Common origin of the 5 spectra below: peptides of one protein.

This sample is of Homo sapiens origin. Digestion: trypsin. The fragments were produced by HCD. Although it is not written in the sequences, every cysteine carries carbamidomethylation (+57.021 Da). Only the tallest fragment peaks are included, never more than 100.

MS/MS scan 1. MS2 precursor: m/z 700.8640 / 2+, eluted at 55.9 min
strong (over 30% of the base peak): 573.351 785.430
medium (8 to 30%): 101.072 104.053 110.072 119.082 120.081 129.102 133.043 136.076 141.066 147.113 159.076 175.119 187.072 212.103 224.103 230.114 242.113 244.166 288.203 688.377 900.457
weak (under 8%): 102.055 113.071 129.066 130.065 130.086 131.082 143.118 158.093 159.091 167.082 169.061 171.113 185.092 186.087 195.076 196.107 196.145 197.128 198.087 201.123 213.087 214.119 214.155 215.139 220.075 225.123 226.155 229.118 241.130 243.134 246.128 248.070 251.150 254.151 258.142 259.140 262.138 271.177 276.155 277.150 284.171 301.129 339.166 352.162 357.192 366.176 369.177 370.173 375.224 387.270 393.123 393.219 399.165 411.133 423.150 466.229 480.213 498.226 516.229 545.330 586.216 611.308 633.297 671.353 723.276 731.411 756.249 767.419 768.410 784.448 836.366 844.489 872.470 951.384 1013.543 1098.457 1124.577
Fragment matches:
mz,ion
175.119,y1
288.203,y2
387.270,y3
573.351,y4
688.377,y5
785.430,y6
393.219,y6++
900.457,y7
1013.543,y8
159.076,b2
158.093,y1-NH3
271.177,y2-NH3
671.353,y5-NH3
768.410,y6-NH3
1124.577,y9-NH3
141.066,b2-H2O
242.113,b3-H2O
370.173,b4-H2O
131.082,a2
185.092,int. DP-CO
201.123,int. ID-CO
212.103,int. TQ-H2O
213.087,int. DP
229.118,int. ID
230.114,int. TQ
399.165,int. PN(deam)W
101.072,imm Q
159.091,imm W
Possible sequences:
1) GTTQIDPN(deam)WVIR, probability 0.99

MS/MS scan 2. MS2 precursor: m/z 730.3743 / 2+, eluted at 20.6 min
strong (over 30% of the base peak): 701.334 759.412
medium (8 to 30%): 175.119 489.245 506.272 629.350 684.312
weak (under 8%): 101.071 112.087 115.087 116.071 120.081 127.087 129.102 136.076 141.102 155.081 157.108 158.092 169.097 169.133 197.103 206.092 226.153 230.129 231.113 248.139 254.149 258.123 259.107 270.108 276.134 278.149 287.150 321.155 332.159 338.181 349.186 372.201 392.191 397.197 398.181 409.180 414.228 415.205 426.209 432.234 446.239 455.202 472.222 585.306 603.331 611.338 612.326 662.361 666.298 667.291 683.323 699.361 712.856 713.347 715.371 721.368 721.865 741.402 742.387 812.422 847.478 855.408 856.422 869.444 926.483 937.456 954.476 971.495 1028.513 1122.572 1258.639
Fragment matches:
mz,ion
175.119,y1
338.181,y2
506.272,y4
662.361,y6
759.412,y7
971.495,y9
1028.513,y10
276.134,b2
432.234,b3
701.334,b6
855.408,b8
954.476,b9
1122.572,b11
157.108,y1-H2O
158.092,y1-NH3
321.155,y2-NH3
392.191,y3-NH3
489.245,y4-NH3
742.387,y7-NH3
856.422,y8-H2O
258.123,b2-H2O
259.107,b2-NH3
414.228,b3-H2O
415.205,b3-NH3
683.323,b6-H2O
684.312,b6-NH3
937.456,b9-NH3
101.071,a1
248.139,a2
926.483,a9
721.368,prec-H2O++
721.865,prec-NH3++
127.087,int. GP-CO
141.102,int. PA-CO
155.081,int. GP
169.097,int. PA
254.149,int. PGV
270.108,int. GPD
332.159,int. PAY
426.209,int. RGPD
585.306,int. PGVPAY
112.087,imm R-NH3
120.081,imm F
136.076,imm Y
Possible sequences:
1) QFRGPDPGVPAYR, probability 0.99

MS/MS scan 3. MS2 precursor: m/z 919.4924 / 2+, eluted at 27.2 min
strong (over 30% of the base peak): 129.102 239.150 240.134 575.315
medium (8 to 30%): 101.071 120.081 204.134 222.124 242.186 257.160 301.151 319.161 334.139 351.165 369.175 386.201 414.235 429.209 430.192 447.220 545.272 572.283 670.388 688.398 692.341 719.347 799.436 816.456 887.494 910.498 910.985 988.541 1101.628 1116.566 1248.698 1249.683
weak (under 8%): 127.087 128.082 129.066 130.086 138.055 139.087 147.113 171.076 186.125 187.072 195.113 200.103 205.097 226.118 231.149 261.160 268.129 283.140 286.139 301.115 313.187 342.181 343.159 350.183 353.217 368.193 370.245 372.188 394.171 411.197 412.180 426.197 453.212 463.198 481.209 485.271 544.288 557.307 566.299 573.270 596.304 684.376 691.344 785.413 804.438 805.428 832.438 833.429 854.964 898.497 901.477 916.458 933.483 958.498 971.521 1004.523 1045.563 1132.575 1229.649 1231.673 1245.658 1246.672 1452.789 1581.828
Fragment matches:
mz,ion
147.113,y1
204.134,y2
319.161,y3
447.220,y4
575.315,y5
688.398,y6
816.456,y7
887.494,y8
988.541,y9
1101.628,y10
1248.698,y11
1452.789,y13
1581.828,y14
257.160,b2
386.201,b3
129.102,y1-H2O
130.086,y1-NH3
186.125,y2-H2O
301.151,y3-H2O
429.209,y4-H2O
430.192,y4-NH3
557.307,y5-H2O
670.388,y6-H2O
799.436,y7-NH3
971.521,y9-NH3
1231.673,y11-NH3
239.150,b2-H2O
240.134,b2-NH3
368.193,b3-H2O
369.175,b3-NH3
426.197,b4-NH3
572.283,b5-H2O
573.270,b5-NH3
719.347,b6-H2O
832.438,b7-H2O
933.483,b8-H2O
1004.523,b9-H2O
1132.575,b10-H2O
1245.658,b11-H2O
101.071,a1
910.985,prec-NH3++
187.072,int. EG
200.103,int. AQ
205.097,int. GF
242.186,int. LK
261.160,int. FL
301.115,int. QDG
313.187,int. AQL
334.139,int. EGF
370.245,int. QLK
372.188,int. KQD
414.235,int. LTAQ
481.209,int. EGFF
485.271,int. LKQD
120.081,imm F
1246.672,b11-H2O isotope
Possible sequences:
1) QKEGFFLTAQLKQDGK, probability 0.99

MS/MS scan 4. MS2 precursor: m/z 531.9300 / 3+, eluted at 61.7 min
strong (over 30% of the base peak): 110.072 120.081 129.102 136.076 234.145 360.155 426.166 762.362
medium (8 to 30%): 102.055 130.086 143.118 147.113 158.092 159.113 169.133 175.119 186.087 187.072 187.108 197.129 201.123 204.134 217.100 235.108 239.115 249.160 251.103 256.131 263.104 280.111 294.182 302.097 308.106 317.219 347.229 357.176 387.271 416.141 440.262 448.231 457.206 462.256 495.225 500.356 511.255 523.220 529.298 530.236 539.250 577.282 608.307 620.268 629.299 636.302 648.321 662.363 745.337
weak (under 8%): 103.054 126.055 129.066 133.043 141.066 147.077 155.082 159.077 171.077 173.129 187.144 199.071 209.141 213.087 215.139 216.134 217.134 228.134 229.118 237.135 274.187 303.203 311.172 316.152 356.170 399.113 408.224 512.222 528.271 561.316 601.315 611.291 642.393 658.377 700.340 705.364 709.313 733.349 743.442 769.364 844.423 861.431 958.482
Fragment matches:
mz,ion
147.113,y1
234.145,y2
347.229,y3
462.256,y4
577.282,y5
648.321,y6
762.362,y7
861.431,y8
958.482,y9
528.271,y10++
263.104,b2
426.166,b3
539.250,b4
636.302,b5
733.349,b6
129.102,y1-H2O
130.086,y1-NH3
216.134,y2-H2O
316.152,y6-NH3++
745.337,y7-NH3
235.108,a2
511.255,a4
608.307,a5
705.364,a6
294.182,int. PPV
302.097,int. ADD
311.172,int. PVN
408.224,int. PPVN
416.141,int. NADD
120.081,imm F
136.076,imm Y
Possible sequences:
1) FDYIPPVNADDLSK, probability 0.99

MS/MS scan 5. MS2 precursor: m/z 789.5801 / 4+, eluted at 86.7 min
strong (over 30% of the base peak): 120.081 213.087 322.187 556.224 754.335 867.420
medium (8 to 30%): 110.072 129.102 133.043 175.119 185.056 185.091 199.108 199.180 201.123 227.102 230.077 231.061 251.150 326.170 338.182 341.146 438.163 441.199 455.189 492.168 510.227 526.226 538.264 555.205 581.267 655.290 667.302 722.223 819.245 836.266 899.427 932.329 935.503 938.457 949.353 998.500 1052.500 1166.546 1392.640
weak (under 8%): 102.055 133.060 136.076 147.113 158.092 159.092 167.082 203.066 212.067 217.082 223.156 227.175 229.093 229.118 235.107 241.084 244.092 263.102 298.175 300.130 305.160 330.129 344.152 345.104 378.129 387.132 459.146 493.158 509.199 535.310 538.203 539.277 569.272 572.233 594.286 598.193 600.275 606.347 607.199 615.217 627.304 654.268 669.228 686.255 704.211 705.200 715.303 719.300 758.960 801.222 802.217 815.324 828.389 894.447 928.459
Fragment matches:
mz,ion
175.119,y1
322.187,y2
538.264,y4
667.302,y5
754.335,y6
867.420,y7
938.457,y8
1052.500,y9
1166.546,y10
1392.640,y12
231.061,b2
378.129,b3
493.158,b4
607.199,b5
722.223,b6
836.266,b7
949.353,b8
158.092,y1-NH3
305.160,y2-NH3
704.211,b6-H2O
705.200,b6-NH3
819.245,b7-NH3
932.329,b8-NH3
203.066,a2
185.091,int. PD-CO
199.108,int. PE-CO
201.123,int. IS
213.087,int. PD
217.082,int. SE
227.102,int. PE
229.093,int. NN
229.118,int. DI
230.077,int. DN
235.107,int. DF-CO
244.092,int. EN
263.102,int. DF
300.130,int. NNA
326.170,int. IPD
330.129,int. DDV
341.146,int. PEN
345.104,int. DND
387.132,int. CPE
441.199,int. PDID
455.189,int. PENN
459.146,int. DNDN
526.226,int. PENNA
556.224,int. PDIDD
655.290,int. PDIDDV
102.055,imm E
120.081,imm F
133.043,imm C(cam)
Possible sequences:
1) DDFDNDNIPDIDDVCPENNAISETDFR, probability 0.99

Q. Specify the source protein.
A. Thrombospondin-2 (THBS2, P35442).

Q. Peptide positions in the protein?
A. QFRGPDPGVPAYR (44-56), FDYIPPVNADDLSK (60-73), QKEGFFLTAQLKQDGK (80-95), DDFDNDNIPDIDDVCPENNAISETDFR (934-960), GTTQIDPNWVIR (971-982).

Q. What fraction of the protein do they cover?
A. Of the 1172 residues in the protein, the peptides cover 82, or 7%.